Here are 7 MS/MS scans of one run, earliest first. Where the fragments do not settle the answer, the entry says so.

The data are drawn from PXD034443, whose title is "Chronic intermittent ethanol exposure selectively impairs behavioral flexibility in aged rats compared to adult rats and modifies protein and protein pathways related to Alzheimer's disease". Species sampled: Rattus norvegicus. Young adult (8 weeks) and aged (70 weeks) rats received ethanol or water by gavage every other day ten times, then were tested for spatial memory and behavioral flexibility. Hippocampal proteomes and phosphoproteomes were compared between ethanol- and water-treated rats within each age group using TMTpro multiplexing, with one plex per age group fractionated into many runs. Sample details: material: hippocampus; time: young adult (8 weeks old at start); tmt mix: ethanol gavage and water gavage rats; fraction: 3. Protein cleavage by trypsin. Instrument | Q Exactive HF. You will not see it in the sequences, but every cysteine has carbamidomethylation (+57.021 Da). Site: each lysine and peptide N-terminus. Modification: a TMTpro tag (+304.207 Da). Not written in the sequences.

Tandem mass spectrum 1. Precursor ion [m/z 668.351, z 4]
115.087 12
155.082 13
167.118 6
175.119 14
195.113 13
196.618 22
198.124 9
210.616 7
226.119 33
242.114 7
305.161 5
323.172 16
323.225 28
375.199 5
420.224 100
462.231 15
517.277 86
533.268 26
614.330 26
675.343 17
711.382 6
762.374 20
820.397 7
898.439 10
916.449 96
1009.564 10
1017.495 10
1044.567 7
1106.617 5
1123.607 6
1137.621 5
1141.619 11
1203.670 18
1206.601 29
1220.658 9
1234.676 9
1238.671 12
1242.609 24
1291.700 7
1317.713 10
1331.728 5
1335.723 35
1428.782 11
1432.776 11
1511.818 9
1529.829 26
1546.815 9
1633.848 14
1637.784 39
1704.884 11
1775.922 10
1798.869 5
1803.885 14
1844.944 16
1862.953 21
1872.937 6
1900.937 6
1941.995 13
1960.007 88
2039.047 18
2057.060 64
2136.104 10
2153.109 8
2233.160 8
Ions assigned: none made
Peptide matches: unknown

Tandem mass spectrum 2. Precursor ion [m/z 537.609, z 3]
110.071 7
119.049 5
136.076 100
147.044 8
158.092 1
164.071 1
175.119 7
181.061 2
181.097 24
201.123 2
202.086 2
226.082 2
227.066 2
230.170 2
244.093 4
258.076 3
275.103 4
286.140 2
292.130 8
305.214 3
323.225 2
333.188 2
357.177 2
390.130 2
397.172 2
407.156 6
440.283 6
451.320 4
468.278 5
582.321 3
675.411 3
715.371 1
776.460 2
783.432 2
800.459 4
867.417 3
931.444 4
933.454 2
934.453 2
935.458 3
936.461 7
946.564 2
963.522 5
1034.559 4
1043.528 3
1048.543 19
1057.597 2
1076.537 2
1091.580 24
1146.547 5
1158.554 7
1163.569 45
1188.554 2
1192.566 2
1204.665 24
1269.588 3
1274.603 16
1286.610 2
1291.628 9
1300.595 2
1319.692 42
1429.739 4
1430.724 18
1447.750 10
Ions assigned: none made
Peptide matches: none found

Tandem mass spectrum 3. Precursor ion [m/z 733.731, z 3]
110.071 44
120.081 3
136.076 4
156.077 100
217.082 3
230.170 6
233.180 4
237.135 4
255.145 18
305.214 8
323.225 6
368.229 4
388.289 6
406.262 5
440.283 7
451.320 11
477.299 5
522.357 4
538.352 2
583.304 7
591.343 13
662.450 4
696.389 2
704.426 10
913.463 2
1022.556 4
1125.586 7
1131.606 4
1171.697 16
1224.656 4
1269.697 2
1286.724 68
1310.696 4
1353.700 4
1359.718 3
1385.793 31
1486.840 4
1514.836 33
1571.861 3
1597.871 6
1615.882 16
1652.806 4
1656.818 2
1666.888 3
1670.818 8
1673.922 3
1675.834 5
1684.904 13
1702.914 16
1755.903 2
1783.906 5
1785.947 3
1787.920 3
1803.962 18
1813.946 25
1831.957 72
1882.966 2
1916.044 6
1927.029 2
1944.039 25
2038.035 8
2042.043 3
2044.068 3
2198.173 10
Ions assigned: none made
Peptide matches: not identified

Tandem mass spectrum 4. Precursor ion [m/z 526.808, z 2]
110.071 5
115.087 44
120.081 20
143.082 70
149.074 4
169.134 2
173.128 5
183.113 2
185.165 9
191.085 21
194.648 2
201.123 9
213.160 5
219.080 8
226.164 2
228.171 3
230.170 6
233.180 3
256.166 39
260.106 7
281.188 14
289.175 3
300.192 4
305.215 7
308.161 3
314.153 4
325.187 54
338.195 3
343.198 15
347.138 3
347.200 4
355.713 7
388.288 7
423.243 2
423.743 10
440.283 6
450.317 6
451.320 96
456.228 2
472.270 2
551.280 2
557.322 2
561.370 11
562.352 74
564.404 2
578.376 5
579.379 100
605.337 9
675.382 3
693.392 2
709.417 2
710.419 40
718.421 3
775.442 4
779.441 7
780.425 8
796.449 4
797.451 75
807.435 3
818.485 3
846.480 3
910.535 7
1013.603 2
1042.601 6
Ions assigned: none made
Peptide matches: unassigned

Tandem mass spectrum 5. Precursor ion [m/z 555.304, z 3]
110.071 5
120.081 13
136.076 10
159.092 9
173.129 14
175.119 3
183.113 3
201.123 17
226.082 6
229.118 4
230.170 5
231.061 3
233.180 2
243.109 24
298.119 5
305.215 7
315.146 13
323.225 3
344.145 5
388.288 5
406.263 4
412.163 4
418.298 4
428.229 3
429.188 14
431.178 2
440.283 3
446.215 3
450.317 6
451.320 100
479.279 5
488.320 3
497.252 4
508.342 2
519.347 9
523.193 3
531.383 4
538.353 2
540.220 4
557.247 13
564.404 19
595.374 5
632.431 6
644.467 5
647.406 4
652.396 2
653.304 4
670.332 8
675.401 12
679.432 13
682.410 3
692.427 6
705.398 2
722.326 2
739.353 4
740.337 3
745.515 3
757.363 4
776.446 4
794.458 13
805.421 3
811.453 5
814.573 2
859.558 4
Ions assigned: none made
Peptide matches: not identified

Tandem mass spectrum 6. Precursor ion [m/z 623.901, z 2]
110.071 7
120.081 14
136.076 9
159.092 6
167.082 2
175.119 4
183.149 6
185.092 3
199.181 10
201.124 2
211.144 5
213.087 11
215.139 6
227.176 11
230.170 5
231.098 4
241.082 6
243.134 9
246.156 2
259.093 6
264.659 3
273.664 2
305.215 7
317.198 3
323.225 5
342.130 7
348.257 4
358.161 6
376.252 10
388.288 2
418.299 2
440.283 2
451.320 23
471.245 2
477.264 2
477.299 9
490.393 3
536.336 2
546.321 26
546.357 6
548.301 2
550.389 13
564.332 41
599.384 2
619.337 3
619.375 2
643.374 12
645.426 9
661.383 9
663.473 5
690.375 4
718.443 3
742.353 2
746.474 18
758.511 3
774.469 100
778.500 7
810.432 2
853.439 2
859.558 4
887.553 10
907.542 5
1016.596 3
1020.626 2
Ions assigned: none made
Peptide matches: unassigned

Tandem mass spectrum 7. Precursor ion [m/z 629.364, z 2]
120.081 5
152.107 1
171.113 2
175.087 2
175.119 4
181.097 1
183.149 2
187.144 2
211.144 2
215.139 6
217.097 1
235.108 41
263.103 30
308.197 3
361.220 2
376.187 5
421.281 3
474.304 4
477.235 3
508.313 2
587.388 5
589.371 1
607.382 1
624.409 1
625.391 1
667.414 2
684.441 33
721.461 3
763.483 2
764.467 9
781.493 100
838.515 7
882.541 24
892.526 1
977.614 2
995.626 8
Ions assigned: none made
Peptide matches: unknown